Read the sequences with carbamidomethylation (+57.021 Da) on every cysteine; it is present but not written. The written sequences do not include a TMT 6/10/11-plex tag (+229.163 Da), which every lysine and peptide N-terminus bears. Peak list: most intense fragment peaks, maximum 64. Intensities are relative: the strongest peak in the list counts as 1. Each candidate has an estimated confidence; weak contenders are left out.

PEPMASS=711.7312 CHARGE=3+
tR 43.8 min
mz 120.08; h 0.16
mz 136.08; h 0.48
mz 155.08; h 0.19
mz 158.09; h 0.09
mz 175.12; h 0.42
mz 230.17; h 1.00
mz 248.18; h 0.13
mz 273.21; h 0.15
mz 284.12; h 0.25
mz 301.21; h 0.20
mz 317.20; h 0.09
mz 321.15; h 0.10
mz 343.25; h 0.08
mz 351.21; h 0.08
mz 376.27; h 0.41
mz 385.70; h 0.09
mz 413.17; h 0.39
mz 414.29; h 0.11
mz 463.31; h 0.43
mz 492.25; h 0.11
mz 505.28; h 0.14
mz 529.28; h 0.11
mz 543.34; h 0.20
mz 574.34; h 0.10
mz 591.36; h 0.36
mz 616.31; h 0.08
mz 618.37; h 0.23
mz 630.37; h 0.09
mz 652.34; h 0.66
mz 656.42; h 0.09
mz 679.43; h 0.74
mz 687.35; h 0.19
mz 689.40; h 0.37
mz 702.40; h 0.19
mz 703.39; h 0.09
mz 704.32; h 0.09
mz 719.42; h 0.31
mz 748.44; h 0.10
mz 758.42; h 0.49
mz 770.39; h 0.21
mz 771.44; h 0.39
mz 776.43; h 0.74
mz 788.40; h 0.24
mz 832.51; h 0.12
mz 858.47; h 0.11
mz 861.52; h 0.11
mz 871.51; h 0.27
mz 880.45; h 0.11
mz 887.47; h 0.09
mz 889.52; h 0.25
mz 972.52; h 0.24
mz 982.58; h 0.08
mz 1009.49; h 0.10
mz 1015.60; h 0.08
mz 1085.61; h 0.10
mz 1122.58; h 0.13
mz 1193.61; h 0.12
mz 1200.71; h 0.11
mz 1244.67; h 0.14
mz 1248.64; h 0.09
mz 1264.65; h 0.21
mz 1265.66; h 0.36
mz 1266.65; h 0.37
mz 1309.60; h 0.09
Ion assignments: intact tag = 230.17 | internal PGE = 284.12 | b1 = 317.20 | y4-H2O^2+ = 351.21 | y1 = 376.27 | internal PGEE = 413.17 | y2 = 463.31 | b3 = 505.28 | y3-NH3 = 574.34 | y3 = 591.36 | b4 = 618.37 | b5 = 689.40 | y4-NH3 = 702.40 | y4 = 719.42 | a6 = 748.44 | b6 = 776.43 | y5 = 832.51 | y14^2+ = 858.47 | a7 = 861.52 | b7-H2O = 871.51 | b7 = 889.52 | y9 = 1244.67
Putative peptide: STSLASIPGEEIQQSK
Conf.: 0.99
Lower-ranked matches: nothing close
Formula: C86[13C]8H159N21[15N]2O32
Monoisotopic mass: 2132.1731 Da
Error: -0.6 ppm
From protein: Neurabin-1 (PPP1R9A, Q9ULJ8)

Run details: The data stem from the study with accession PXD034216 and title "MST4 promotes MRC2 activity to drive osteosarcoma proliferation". The sample under study is from Homo sapiens. Enzyme: trypsin. Mass spectrometer Orbitrap Fusion, fragmentation HCD.